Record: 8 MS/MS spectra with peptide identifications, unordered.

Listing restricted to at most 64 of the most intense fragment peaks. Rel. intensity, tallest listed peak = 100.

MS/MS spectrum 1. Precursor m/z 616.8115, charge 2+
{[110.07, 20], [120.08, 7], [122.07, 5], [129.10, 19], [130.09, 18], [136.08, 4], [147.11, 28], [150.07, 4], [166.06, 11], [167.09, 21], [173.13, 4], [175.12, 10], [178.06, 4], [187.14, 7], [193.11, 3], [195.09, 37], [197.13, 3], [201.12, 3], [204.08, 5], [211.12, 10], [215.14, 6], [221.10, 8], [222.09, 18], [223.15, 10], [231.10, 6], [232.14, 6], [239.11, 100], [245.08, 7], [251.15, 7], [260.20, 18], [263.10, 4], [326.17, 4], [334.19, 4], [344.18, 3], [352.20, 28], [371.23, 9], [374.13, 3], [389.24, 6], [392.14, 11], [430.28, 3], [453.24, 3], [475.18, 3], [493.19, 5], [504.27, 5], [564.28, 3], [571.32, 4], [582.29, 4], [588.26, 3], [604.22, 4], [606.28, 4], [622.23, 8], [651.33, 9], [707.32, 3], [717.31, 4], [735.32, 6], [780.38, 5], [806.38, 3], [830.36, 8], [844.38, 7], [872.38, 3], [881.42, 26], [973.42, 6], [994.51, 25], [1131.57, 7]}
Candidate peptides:
  THITEFDEIK 99%
Order not shown by the fragments: none
Identified fragments: 110.07 -> imm(H), 120.08 -> imm(F), 129.10 -> y(1)-H2O+, 130.09 -> y(1)-NH3+, 147.11 -> y(1)+, 187.14 -> internal-IT-CO, 197.13 -> internal-IT-H2O, 211.12 -> a(2)+, 215.14 -> internal-IT, 221.10 -> b(2)-H2O+, 223.15 -> internal-HI-CO, 231.10 -> internal-TE, 239.11 -> b(2)+, 245.08 -> internal-DE, 251.15 -> internal-HI, 260.20 -> y(2)+, 263.10 -> internal-FD, 326.17 -> y(5)++, 334.19 -> b(3)-H2O+, 344.18 -> internal-ITE, 352.20 -> b(3)+, 371.23 -> y(3)-H2O+, 374.13 -> internal-EFD-H2O, 389.24 -> y(3)+, 392.14 -> internal-EFD, 453.24 -> b(4)+, 493.19 -> internal-TEFD, 504.27 -> y(4)+, 564.28 -> b(5)-H2O+, 582.29 -> b(5)+, 651.33 -> y(5)+, 780.38 -> y(6)+, 844.38 -> b(7)+, 881.42 -> y(7)+, 973.42 -> b(8)+, 994.51 -> y(8)+, 1131.57 -> y(9)+

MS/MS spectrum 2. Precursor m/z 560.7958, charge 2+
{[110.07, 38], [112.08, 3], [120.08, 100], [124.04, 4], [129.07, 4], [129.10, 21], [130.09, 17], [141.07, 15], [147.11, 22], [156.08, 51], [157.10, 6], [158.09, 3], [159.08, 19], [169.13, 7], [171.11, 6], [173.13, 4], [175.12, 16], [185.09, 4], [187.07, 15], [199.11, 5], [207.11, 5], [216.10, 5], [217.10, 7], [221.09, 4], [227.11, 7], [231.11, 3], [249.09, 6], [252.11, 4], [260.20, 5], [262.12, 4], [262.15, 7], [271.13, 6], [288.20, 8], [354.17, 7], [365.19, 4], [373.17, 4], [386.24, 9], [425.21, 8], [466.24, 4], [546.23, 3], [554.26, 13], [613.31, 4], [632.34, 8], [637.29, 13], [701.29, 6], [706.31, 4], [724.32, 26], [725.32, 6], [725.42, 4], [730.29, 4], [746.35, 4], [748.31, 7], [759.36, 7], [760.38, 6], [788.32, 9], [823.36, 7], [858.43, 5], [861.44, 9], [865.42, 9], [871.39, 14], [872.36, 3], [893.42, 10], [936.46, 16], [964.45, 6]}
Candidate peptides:
  M(+15.99)TFTHNLIK 98%
Order not shown by the fragments: M1-T2, T4-N6
Identified fragments: 110.07 -> imm(H), 120.08 -> imm(F), 129.10 -> y(1)-H2O+, 130.09 -> y(1)-NH3+, 147.11 -> y(1)+, 185.09 -> b(2)-CH4SO+, 221.09 -> a(2)+, 249.09 -> b(2)+, 260.20 -> y(2)+, 365.19 -> internal-HNL, 466.24 -> internal-THNL, 725.42 -> y(6)+, 730.29 -> b(6)-H2O+, 748.31 -> b(6)+

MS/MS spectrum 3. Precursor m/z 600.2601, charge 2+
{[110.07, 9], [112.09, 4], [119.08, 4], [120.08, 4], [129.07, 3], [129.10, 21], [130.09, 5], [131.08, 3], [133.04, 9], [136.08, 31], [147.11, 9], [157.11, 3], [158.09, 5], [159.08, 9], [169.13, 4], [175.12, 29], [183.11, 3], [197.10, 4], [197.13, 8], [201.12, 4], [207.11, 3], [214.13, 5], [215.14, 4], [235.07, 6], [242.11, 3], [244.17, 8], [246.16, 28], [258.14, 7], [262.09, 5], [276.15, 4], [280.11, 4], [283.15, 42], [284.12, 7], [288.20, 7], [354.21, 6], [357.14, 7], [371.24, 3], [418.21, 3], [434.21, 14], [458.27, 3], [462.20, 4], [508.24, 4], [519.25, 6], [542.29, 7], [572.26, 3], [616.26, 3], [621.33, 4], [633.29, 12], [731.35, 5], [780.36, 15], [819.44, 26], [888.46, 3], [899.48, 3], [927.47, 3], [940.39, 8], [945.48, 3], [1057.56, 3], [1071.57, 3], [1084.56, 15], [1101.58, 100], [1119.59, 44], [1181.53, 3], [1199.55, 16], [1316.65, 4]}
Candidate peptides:
  TGTC(+57.02)FNTGDAR 99%
Order not shown by the fragments: T1-G2, G8-D9
Identified fragments: 112.09 -> imm(R-NH3), 120.08 -> imm(F), 131.08 -> a(2)+, 133.04 -> imm(C(cam)), 157.11 -> y(1)-H2O+, 158.09 -> y(1)-NH3+, 159.08 -> b(2)+, 175.12 -> y(1)+, 242.11 -> b(3)-H2O+, 246.16 -> y(2)+, 418.21 -> y(4)+, 519.25 -> y(5)+, 633.29 -> y(6)+, 780.36 -> y(7)+, 940.39 -> y(8)+

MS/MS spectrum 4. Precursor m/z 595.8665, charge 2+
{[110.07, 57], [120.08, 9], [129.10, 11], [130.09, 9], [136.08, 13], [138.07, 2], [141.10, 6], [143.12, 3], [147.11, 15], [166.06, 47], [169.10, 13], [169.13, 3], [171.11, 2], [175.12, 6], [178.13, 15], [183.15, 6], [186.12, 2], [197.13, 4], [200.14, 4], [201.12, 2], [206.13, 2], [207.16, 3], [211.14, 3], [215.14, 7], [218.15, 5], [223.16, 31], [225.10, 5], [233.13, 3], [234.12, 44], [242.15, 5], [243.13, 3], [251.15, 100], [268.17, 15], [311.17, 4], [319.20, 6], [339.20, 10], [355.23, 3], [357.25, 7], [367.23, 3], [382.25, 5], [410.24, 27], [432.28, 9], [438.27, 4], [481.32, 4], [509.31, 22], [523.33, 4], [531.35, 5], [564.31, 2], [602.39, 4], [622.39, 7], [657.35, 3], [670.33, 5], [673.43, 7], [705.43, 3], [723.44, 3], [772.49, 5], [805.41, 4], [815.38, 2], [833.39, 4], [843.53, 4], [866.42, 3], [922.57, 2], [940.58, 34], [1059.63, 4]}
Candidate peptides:
  LHPAVAAVLTAK 99%
Order not shown by the fragments: L1-H2
Identified fragments: 110.07 -> imm(H), 129.10 -> y(1)-H2O+, 130.09 -> y(1)-NH3+, 141.10 -> internal-PA-CO, 143.12 -> internal-AV-CO, 147.11 -> y(1)+, 169.10 -> internal-PA, 171.11 -> internal-AV, 197.13 -> internal-LT-H2O, 200.14 -> y(2)-H2O+, 201.12 -> y(2)-NH3+, 215.14 -> internal-LT, 218.15 -> y(2)+, 223.16 -> a(2)+, 242.15 -> internal-AVA, 251.15 -> b(2)+, 268.17 -> internal-PAV, 319.20 -> y(3)+, 339.20 -> internal-PAVA, 355.23 -> internal-AAVL, 410.24 -> internal-PAVAA, 432.28 -> y(4)+, 509.31 -> internal-PAVAAV, 531.35 -> y(5)+, 602.39 -> y(6)+, 673.43 -> y(7)+, 772.49 -> y(8)+, 843.53 -> y(9)+, 922.57 -> y(10)-H2O+, 940.58 -> y(10)+, 1059.63 -> y(11)-H2O+

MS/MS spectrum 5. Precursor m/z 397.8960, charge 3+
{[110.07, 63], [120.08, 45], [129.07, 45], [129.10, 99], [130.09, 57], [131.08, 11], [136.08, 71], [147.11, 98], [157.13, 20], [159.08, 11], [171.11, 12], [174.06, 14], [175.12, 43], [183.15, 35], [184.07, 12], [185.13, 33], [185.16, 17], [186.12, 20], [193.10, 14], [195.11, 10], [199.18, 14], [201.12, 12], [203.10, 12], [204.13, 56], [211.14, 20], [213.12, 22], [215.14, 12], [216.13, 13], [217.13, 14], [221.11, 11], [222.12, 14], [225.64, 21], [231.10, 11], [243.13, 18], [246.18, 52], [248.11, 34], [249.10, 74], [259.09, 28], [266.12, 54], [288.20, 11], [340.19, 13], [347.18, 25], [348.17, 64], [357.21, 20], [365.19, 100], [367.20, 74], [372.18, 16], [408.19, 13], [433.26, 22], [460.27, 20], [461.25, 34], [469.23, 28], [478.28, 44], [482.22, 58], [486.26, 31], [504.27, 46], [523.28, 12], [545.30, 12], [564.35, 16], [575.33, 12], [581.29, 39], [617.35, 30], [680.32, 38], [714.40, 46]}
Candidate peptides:
  QHVIPLEEVK 99%
Order not shown by the fragments: Q1-H2
Identified fragments: 110.07 -> imm(H), 129.10 -> y(1)-H2O+, 130.09 -> y(1)-NH3+, 147.11 -> y(1)+, 183.15 -> internal-IP-CO, 211.14 -> internal-IP, 215.14 -> internal-LE-CO, 231.10 -> internal-EE-CO, 243.13 -> internal-LE, 246.18 -> y(2)+, 248.11 -> b(2)-H2O+, 249.10 -> b(2)-NH3+, 259.09 -> internal-EE, 266.12 -> b(2)+, 340.19 -> internal-PLE, 347.18 -> b(3)-H2O+, 348.17 -> b(3)-NH3+, 357.21 -> y(3)-H2O+, 365.19 -> b(3)+, 372.18 -> internal-LEE, 460.27 -> b(4)-H2O+, 461.25 -> b(4)-NH3+, 469.23 -> internal-PLEE, 478.28 -> b(4)+, 486.26 -> y(4)-H2O+, 504.27 -> y(4)+, 575.33 -> b(5)+, 617.35 -> y(5)+, 714.40 -> y(6)+

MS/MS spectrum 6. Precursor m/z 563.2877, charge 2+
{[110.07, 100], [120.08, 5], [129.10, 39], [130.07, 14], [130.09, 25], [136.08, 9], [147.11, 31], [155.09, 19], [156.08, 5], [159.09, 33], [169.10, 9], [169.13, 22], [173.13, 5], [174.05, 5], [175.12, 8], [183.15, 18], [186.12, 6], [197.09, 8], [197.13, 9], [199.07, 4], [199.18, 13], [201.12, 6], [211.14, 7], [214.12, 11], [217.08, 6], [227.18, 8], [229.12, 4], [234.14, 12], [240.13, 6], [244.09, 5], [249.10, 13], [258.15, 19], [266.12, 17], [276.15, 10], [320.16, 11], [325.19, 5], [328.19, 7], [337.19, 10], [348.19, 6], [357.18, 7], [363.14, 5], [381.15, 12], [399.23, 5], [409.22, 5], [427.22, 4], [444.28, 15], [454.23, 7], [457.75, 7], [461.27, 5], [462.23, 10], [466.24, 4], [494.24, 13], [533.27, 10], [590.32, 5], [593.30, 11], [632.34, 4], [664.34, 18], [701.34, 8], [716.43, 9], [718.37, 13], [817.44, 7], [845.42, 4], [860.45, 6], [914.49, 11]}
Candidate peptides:
  HQDIVAWEK 99%
Order not shown by the fragments: H1-Q2
Identified fragments: 110.07 -> imm(H), 129.10 -> y(1)-H2O+, 130.09 -> y(1)-NH3+, 147.11 -> y(1)+, 159.09 -> imm(W), 201.12 -> internal-DI-CO, 229.12 -> internal-DI, 244.09 -> internal-QD, 249.10 -> b(2)-NH3+, 258.15 -> y(2)-H2O+, 266.12 -> b(2)+, 276.15 -> y(2)+, 328.19 -> internal-DIV, 357.18 -> internal-QDI, 363.14 -> b(3)-H2O+, 381.15 -> b(3)+, 399.23 -> internal-DIVA, 462.23 -> y(3)+, 466.24 -> a(4)+, 494.24 -> b(4)+, 533.27 -> y(4)+, 593.30 -> b(5)+, 632.34 -> y(5)+, 664.34 -> b(6)+, 860.45 -> y(7)+

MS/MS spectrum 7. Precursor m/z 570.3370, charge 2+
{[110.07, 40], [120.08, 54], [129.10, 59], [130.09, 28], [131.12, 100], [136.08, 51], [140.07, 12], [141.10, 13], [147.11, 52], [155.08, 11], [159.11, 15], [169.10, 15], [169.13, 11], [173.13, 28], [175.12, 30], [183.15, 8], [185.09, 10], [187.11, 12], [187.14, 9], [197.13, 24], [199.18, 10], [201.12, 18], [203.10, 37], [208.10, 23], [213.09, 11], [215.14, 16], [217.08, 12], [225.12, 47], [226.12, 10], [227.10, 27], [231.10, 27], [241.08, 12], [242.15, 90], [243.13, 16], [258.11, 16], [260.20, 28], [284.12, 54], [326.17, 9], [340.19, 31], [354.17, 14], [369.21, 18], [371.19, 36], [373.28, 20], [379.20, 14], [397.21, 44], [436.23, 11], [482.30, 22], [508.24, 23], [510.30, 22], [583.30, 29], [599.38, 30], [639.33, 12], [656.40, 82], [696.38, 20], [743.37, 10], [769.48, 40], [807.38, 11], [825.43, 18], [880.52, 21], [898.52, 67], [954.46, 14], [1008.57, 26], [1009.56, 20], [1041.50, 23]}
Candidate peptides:
  LQEIGPELIK 99%
Order not shown by the fragments: L1-Q2, P6-E7
Identified fragments: 129.10 -> y(1)-H2O+, 130.09 -> y(1)-NH3+, 147.11 -> y(1)+, 225.12 -> b(2)-NH3+, 242.15 -> b(2)+, 260.20 -> y(2)+, 284.12 -> internal-GPE, 340.19 -> internal-PEL, 354.17 -> b(3)-NH3+, 371.19 -> b(3)+, 373.28 -> y(3)+, 397.21 -> internal-EIGP, 599.38 -> y(5)+, 656.40 -> y(6)+, 769.48 -> y(7)+, 880.52 -> y(8)-H2O+, 898.52 -> y(8)+, 1008.57 -> y(9)-H2O+, 1009.56 -> y(9)-NH3+

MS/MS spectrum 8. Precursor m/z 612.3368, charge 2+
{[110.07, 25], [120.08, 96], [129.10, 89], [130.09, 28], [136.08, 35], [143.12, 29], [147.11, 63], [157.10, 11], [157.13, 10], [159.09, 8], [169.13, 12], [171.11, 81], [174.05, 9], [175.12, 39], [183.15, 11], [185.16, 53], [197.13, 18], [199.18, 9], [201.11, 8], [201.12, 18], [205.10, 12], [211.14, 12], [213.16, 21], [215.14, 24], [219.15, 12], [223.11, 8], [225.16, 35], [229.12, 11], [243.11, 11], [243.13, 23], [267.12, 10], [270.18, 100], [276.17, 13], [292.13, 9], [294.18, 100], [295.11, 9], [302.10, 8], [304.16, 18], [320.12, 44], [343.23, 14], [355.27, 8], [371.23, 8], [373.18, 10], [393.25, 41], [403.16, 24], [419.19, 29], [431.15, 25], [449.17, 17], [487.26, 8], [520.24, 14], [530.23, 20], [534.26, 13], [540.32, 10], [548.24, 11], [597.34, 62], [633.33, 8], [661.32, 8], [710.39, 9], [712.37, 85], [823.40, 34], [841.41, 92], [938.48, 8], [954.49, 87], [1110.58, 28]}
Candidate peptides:
  LGVLEDGFVFK 99%
Order not shown by the fragments: none
Identified fragments: 120.08 -> imm(F), 129.10 -> y(1)-H2O+, 130.09 -> y(1)-NH3+, 143.12 -> a(2)+, 147.11 -> y(1)+, 157.10 -> internal-GV, 171.11 -> b(2)+, 185.16 -> internal-VL-CO, 205.10 -> internal-GF, 213.16 -> internal-VL, 215.14 -> internal-LE-CO, 243.13 -> internal-LE, 270.18 -> b(3)+, 276.17 -> y(2)-H2O+, 294.18 -> y(2)+, 302.10 -> internal-EDG, 304.16 -> internal-GFV, 320.12 -> internal-DGF, 393.25 -> y(3)+, 419.19 -> internal-DGFV, 449.17 -> internal-EDGF, 540.32 -> y(4)+, 597.34 -> y(5)+, 712.37 -> y(6)+, 823.40 -> y(7)-H2O+, 841.41 -> y(7)+, 954.49 -> y(8)+, 1110.58 -> y(10)+

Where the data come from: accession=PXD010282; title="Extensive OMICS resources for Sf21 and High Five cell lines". Organisms in this study: Spodoptera frugiperda and Trichoplusia ni. The digestion used trypsin. Fragments with a clear isotope pattern were recalculated as singly charged ions.